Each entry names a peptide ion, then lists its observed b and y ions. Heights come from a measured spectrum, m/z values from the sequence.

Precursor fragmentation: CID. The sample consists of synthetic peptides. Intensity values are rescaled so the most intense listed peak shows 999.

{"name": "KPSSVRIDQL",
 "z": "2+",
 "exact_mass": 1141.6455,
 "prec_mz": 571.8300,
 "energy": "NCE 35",
 "masses": [226.155, 260.160, 313.187, 375.187, 384.740, 442.253, 459.256, 488.271, 499.287, 506.283, 507.783, 644.373, 655.389, 743.441, 768.473, 830.473, 883.500, 917.505, 1014.558],
 "heights": [230, 130, 10, 20, 20, 519, 20, 40, 80, 340, 859, 80, 50, 60, 40, 220, 460, 529, 999],
 "ann": ["b2", "y2", "b3", "y3", "b7++", "b8++", "y8++", "y4", "b5", "b9++", "y9++", "y5", "b6", "y6", "b7", "y7", "b8", "y8", "y9"]}

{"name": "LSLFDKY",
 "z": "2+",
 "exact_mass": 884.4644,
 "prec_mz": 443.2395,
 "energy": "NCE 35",
 "masses": [182.081, 201.123, 310.176, 314.207, 343.181, 352.703, 386.697, 425.203, 461.276, 572.271, 576.303, 685.356, 704.398, 772.388],
 "heights": [110, 330, 40, 30, 220, 10, 10, 230, 40, 619, 50, 999, 140, 260],
 "ann": ["y1", "b2", "y2", "b3", "y5++", "b6++", "y6++", "y3", "b4", "y4", "b5", "y5", "b6", "y6"]}

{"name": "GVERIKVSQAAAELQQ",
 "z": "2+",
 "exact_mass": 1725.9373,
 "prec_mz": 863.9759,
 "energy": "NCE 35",
 "masses": [275.135, 388.219, 442.241, 499.293, 517.262, 534.812, 555.325, 570.330, 588.299, 605.849, 643.359, 659.336, 670.370, 683.420, 721.410, 726.912, 730.373, 782.488, 785.931, 790.941, 869.520, 945.464, 997.579, 1044.532, 1068.616, 1139.653, 1172.627, 1210.690, 1285.711, 1339.733, 1452.817, 1580.875],
 "heights": [30, 60, 110, 20, 40, 20, 140, 30, 60, 40, 20, 60, 170, 290, 80, 290, 60, 589, 60, 999, 20, 140, 210, 60, 250, 370, 60, 310, 20, 310, 290, 20],
 "ann": ["y2", "y3", "b4", "b9++", "y4", "b10++", "b5", "b11++", "y5", "b12++", "y12++", "y6", "b13++", "b6", "y13++", "b14++", "y7", "b7", "y14++", "b15++", "b8", "y9", "b9", "y10", "b10", "b11", "y11", "b12", "y12", "b13", "b14", "b15"]}

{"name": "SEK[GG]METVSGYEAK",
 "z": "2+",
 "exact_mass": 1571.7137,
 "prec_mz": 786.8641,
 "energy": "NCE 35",
 "masses": [327.658, 347.193, 459.220, 460.213, 503.729, 510.256, 567.277, 590.260, 654.309, 678.827, 719.303, 743.348, 753.378, 820.351, 854.425, 919.419, 983.468, 1006.451, 1063.472, 1114.509, 1226.536, 1355.578, 1356.646, 1426.615],
 "heights": [10, 60, 270, 30, 20, 40, 180, 170, 659, 999, 170, 20, 180, 70, 350, 260, 450, 90, 30, 529, 80, 90, 50, 60],
 "ann": ["y6++", "y3", "b3", "b7++", "b8++", "y4", "y5", "b4", "y6", "y11++", "b5", "y12++", "y7", "b6", "y8", "b7", "y9", "b8", "b9", "y10", "b10", "b11", "y11", "b12"]}

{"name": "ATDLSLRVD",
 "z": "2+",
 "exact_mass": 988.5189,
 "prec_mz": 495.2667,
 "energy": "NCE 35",
 "masses": [173.092, 233.113, 288.119, 379.214, 389.214, 401.203, 409.224, 428.748, 459.748, 488.235, 502.298, 589.330, 601.319, 702.414, 757.420, 817.441, 856.489],
 "heights": [90, 230, 210, 180, 280, 340, 40, 240, 130, 20, 390, 999, 110, 270, 529, 559, 200],
 "ann": ["b2", "y2", "b3", "b7++", "y3", "b4", "y7++", "b8++", "y8++", "b5", "y4", "y5", "b6", "y6", "b7", "y7", "b8"]}